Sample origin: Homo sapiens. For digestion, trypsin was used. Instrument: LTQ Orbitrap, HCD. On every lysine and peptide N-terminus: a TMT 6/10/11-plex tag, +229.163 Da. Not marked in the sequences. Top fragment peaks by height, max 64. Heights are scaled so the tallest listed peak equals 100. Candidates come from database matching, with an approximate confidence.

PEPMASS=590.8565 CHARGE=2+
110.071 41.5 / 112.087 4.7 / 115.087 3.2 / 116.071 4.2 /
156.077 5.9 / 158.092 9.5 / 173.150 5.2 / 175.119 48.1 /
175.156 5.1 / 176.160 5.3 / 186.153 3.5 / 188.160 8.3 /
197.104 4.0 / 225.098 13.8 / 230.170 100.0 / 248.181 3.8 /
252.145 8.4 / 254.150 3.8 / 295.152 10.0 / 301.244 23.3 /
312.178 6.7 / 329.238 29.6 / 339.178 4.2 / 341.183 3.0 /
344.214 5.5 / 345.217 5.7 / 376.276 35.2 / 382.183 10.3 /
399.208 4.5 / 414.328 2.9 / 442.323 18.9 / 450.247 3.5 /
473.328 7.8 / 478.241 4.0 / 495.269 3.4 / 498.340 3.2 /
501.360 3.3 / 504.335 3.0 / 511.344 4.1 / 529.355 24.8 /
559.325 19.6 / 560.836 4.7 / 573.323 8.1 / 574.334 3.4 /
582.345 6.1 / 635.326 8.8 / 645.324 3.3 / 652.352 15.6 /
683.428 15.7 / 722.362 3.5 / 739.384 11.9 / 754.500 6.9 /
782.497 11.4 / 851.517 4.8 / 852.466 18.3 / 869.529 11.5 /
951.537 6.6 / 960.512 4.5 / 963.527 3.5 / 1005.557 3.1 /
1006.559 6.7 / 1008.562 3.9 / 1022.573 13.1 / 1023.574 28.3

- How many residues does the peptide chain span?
  Number of residues: 9.

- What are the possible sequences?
  VLSPGVSHR - 99%

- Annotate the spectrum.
  110.071  H immonium
112.087  R-NH3 immonium
158.092  y1-NH3
175.119  y1
197.104  internal-SH-CO
225.098  internal-SH
230.170  whole tag
254.150  internal-PGV
295.152  y2-NH3
301.244  a1
312.178  y2
329.238  b1
341.183  internal-SPGV
382.183  y3-NH3
399.208  y3
414.328  a2
442.323  b2
478.241  internal-PGVSH
501.360  a3
511.344  b3-H2O
529.355  b3
582.345  prec-NH3²⁺
635.326  y6-NH3
652.352  y6
683.428  b5
722.362  y7-NH3
739.384  y7
754.500  a6
782.497  b6
851.517  b7-H2O
852.466  y8
869.529  b7

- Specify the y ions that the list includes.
  y1, y2, y3, y6, y7 and y8.

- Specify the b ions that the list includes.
  b1, b2, b3, b5, b6 and b7.